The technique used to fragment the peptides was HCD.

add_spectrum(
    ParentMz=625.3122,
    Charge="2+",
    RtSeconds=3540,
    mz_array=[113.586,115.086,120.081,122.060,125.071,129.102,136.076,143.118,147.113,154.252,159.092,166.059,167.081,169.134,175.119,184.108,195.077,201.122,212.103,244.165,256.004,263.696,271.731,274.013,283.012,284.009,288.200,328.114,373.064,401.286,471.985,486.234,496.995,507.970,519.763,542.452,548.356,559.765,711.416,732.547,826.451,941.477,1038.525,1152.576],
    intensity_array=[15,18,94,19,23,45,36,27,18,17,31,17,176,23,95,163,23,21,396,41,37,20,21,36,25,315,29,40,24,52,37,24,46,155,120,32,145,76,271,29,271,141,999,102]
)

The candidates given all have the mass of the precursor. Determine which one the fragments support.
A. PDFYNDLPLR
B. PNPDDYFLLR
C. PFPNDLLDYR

Chosen: B (PNPDDYFLLR). How many b and y ions does each candidate match? 3 for A, 11 for B and 2 for C.

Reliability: 99%
Fragment matches: 175.119 y1, 288.200 y2, 401.286 y3, 548.356 y4, 711.416 y5, 826.451 y6, 941.477 y7, 1038.525 y8, 519.763 y8++, 1152.576 y9, 212.103 b2, 195.077 b2-NH3, 184.108 a2, 328.114 internal PDD, 120.081 imm F, 136.076 imm Y